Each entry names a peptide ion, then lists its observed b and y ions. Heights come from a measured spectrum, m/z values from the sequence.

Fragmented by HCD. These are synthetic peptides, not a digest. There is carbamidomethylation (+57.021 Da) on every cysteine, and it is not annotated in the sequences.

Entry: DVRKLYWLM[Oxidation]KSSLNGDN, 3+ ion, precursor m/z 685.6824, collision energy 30
- [133.0608,100.00] y1
- [248.0877,18.99] y2
- [305.1092,11.00] y3
- [371.2037,5.00] b3
- [388.2267,3.00] b6^2
- [419.1521,7.00] y4
- [481.2664,8.00] b7^2
- [499.2987,5.00] b4
- [537.8083,12.00] b8^2
- [612.3828,9.00] b5
- [675.3735,7.00] b10^2
- [718.8896,6.00] b11^2
- [762.4056,10.00] b12^2
- [775.4461,17.00] b6
- [818.9476,23.00] b13^2
- [834.3952,9.00] y8
- [875.9691,18.99] b14^2
- [904.4798,18.01] b15^2
- [961.5254,13.00] b7
- [961.9933,32.01] b16^2
- [981.4306,7.00] y9
- [1074.6095,6.00] b8
- [1094.5146,5.00] y10
- [1221.6449,3.00] b9

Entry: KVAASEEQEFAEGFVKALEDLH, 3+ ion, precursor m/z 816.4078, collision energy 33
- [156.0768,100.00] y1
- [228.1707,13.00] b2
- [269.1608,41.99] y2
- [299.2078,8.00] b3
- [370.2449,7.00] b4
- [384.1878,8.00] y3
- [413.2269,6.00] y7^2
- [422.2140,2.00] b8^2
- [457.2769,3.00] b5
- [462.7611,3.00] y8^2
- [486.7353,4.00] b9^2
- [513.2303,7.00] y4
- [536.2953,2.00] y9^2
- [560.2695,3.00] b10^2
- [564.8060,7.00] y10^2
- [586.3195,5.00] b6
- [595.7880,2.00] b11^2
- [626.3144,8.00] y5
- [629.3273,3.00] y11^2
- [660.3093,1.00] b12^2
- [664.8459,3.00] y12^2
- [688.8201,3.00] b13^2
- [697.3515,18.01] y6
- [715.3621,5.00] b7
- [738.3801,3.00] y13^2
- [802.9014,2.00] y14^2
- [825.4465,15.00] y7
- [843.4207,5.00] b8
- [866.9307,2.00] y15^2
- [911.4545,3.00] b17^2
- [924.5149,6.00] y8
- [931.4520,3.00] y16^2
- [967.9965,1.00] b18^2
- [972.4633,10.00] b9
- [995.9733,2.00] y17^2
- [1039.4893,5.00] y18^2
- [1071.5834,2.00] y9
- [1075.0078,4.00] y19^2
- [1090.0314,7.00] b20^2
- [1110.5264,8.00] y20^2
- [1119.5317,4.00] b10
- [1128.6047,8.00] y10
- [1146.5734,1.00] b21^2
- [1160.0605,3.00] y21^2
- [1190.5688,3.00] b11
- [1257.6473,4.00] y11
- [1319.6113,2.00] b12
- [1328.6844,4.00] y12
- [1376.6328,2.00] b13

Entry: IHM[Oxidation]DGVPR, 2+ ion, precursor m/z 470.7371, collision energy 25
- [175.1190,2.00] y1
- [251.1503,54.00] b2
- [272.1717,10.00] y2
- [398.1856,6.00] b3
- [414.1951,100.00] y7^2
- [428.2616,9.00] y4
- [513.2126,5.00] b4
- [543.2885,14.00] y5
- [669.3025,8.00] b6
- [690.3239,68.02] y6
- [827.3829,3.00] y7

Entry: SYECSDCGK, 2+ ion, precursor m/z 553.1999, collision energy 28
- [147.1128,3.00] y1
- [204.1343,5.00] y2
- [251.1026,41.99] b2
- [364.1649,13.00] y3
- [380.1452,13.00] b3
- [428.1522,4.00] y7^2
- [479.1919,11.00] y4
- [509.6839,7.00] y8^2
- [566.2239,28.00] y5
- [726.2545,50.98] y6
- [855.2971,100.00] y7

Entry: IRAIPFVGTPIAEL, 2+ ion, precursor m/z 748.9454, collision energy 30
- [132.1019,8.00] y1
- [261.1445,8.00] y2
- [270.1924,3.00] b2
- [332.1816,11.00] y3
- [341.2296,7.00] b3
- [399.2552,11.00] b7^2
- [427.7660,9.00] b8^2
- [454.3136,64.01] b4
- [478.2898,20.00] b9^2
- [526.8162,8.00] b10^2
- [542.3184,52.00] y5
- [551.3664,2.00] b5
- [583.3582,6.00] b11^2
- [618.8768,10.00] b12^2
- [643.3661,4.00] y6
- [683.3981,8.00] b13^2
- [698.4348,18.01] b6
- [700.3876,2.00] y7
- [797.5032,39.99] b7
- [799.4560,2.00] y8
- [854.5247,15.00] b8
- [955.5724,100.00] b9
- [1043.5771,11.00] y10
- [1165.7092,34.01] b11
- [1236.7463,33.01] b12